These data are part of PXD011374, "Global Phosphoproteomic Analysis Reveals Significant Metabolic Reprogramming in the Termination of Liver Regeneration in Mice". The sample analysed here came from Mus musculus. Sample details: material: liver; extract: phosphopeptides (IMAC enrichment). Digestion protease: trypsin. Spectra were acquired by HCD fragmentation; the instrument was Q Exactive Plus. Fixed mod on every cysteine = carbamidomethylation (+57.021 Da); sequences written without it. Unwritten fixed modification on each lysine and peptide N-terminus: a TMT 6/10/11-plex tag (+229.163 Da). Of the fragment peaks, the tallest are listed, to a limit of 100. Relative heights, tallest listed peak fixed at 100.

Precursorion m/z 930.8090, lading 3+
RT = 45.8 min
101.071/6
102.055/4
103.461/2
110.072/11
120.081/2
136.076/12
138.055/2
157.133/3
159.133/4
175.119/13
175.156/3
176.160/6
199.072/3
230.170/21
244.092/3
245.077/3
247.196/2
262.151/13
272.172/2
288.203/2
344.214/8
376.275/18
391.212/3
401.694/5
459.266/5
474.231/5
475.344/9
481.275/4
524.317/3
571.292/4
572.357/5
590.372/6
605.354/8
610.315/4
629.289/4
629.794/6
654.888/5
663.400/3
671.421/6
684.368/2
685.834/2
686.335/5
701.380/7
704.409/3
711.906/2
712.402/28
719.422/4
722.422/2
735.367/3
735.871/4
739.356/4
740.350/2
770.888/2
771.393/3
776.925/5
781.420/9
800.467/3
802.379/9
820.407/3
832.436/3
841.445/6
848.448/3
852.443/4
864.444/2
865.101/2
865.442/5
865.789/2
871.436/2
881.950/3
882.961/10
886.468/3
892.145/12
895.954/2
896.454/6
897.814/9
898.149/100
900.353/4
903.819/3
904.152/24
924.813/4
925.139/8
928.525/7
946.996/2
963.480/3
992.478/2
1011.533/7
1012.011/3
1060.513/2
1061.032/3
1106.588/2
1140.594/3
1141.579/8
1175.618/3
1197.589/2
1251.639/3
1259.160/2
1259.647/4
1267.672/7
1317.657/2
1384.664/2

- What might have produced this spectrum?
  NHEELKVDEET[Phospho]QEVLGNLR
Match probability: 99%

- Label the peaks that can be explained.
  898.149 precursor-H3PO4+++, 712.402 b8++, 230.170 intact tag, 175.119 y1, 110.072 immonium H, 882.961 b11-H3PO4++, 925.139 precursor-NH3+++, 605.354 b6++, 344.214 b1, 928.525 y8, 841.445 b10++, 101.071 immonium Q, 671.421 y6, 776.925 b9++, 654.888 b7++, 459.266 y4, 572.357 y5, 852.443 b5, 610.315 b3, 739.356 b4, 102.055 immonium E, 924.813 precursor-H2O+++, 481.275 b2, 800.467 y7, 1140.594 y10-H3PO4, 832.436 b10-H2O++, 245.077 int. DE, 1384.664 y12-H3PO4, 288.203 y2, 1106.588 y17-H3PO4++, 1060.513 b13++, 946.996 b12-H3PO4++

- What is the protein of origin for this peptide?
  45 kDa calcium-binding protein (Sdf4, Q61112), residues 182 to 200.

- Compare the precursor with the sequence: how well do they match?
  Computed m/z 930.8074, giving +1.8 ppm error.

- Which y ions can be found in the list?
  y1, y2, y4, y5, y6, y7 and y8.